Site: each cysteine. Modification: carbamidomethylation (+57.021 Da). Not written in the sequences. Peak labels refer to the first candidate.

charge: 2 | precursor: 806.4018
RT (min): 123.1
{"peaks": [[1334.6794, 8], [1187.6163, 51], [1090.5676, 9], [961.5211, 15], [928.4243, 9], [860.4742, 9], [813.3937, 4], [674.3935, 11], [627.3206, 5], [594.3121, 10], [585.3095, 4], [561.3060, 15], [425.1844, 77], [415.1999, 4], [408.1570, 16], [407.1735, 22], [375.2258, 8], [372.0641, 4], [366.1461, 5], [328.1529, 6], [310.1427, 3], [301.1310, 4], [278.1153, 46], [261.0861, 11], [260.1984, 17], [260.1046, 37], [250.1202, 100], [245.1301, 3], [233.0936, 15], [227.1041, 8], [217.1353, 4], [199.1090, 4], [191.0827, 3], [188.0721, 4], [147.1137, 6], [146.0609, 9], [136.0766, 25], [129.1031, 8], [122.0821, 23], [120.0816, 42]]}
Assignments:
y1: 147.1137
y2: 260.1984
y3: 375.2258
y4: 561.3060
y5: 674.3935
y6: 860.4742
y7: 961.5211
y8: 1090.5676
y9: 1187.6163
y9 2+: 594.3121
y10: 1334.6794
b2: 278.1153
b3: 425.1844
y1-H2O: 129.1031
y9-H2O 2+: 585.3095
b2-H2O: 260.1046
b2-NH3: 261.0861
b3-H2O: 407.1735
b3-NH3: 408.1570
a2: 250.1202
internal-PE-CO: 199.1090
internal-FP-CO: 217.1353
internal-PE: 227.1041
internal-FP: 245.1301
internal-PET-H2O: 310.1427
internal-PET: 328.1529
internal-LWD: 415.1999
internal-PETWL: 627.3206
internal-PETWLW: 813.3937
F immonium: 120.0816
Y immonium: 136.0766
Leading candidate: NYFPETWLWDLK [confident, 99%]
Molecular formula: C80H106N16O20
Error: +7.5 ppm
Explained intensity: 89%
Backbone bonds with an ion: 10 of 11
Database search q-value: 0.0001

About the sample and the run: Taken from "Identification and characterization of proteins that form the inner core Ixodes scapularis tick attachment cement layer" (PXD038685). The study's record names Ixodes scapularis and Oryctolagus cuniculus. The sample: extract: urea protein extract, trypsin digest. Proteins were subjected to digestion with trypsin. Note that the instrument was Q Exactive HF.